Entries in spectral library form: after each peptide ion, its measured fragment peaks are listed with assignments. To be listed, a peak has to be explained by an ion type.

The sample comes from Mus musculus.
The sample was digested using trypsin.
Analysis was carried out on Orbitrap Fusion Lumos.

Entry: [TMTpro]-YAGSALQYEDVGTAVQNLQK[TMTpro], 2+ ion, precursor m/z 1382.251
754.409/100 = b5
451.322/89 = y1
468.279/85 = b1
867.493/70 = b6
995.550/69 = b7
683.375/66 = b4
305.215/57 = whole tag
539.317/51 = b2
579.384/48 = y2
806.517/46 = y4
692.464/43 = y3
1402.693/33 = b10
934.567/31 = y5
440.283/31 = a1
596.339/27 = b3
726.411/22 = a5
562.357/17 = y2-NH3
736.405/16 = b5-H2O
917.552/15 = y5-NH3
967.561/14 = a7
655.379/13 = a4
1263.749/13 = y9 13C
1033.640/13 = y6
1158.628/12 = b8
329.182/11 = internal GSAL
665.355/9 = b4-H2O
1104.682/9 = y7
1262.746/9 = y9
1205.707/8 = y8
Assignment confidence: 99%